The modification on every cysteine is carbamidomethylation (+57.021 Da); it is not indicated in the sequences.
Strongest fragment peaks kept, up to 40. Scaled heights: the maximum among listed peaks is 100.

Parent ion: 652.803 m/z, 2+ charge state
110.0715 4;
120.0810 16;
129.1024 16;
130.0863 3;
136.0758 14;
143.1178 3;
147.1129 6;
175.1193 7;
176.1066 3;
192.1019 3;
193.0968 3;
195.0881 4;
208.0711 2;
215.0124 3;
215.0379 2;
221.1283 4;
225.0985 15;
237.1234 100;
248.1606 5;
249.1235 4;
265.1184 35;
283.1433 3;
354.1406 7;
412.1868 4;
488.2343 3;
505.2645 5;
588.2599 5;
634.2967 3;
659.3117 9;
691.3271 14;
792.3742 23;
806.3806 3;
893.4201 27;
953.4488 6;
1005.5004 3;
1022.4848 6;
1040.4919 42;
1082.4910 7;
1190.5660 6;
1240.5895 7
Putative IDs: {"TYFTTGEQETK": 0.99}
Backbone bonds with an ion: 7 of 10; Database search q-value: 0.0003; Source protein: Obg-like ATPase 1 (LOC100824531, I1GMN0); Location: 348-358; Observed mass: 1303.591 Da
Identified fragments: {"147.1129": "y1", "248.1606": "y2", "505.2645": "y4", "691.3271": "y6", "792.3742": "y7", "893.4201": "y8", "1040.4919": "y9", "265.1184": "b2", "412.1868": "b3", "129.1024": "y1-18", "130.0863": "y1-17", "488.2343": "y4-17", "1022.4848": "y9-18", "237.1234": "a2", "221.1283": "int FT-28", "249.1235": "int FT", "120.0810": "F immonium", "136.0758": "Y immonium"}

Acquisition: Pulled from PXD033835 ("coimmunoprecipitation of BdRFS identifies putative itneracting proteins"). Derived from Brachypodium distachyon. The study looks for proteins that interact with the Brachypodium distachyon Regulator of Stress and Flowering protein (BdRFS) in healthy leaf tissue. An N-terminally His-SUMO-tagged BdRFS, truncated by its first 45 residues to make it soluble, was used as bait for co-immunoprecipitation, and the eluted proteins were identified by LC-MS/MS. Sample conditions: material: leaf; health: healthy; extract: co-immunoprecipitation eluate, in-gel trypsin digest. Proteins were digested with trypsin. These spectra were measured on Q Exactive HF. Peaks come from MaxQuant's processed lists, in which most multiply charged fragments are given as 1+.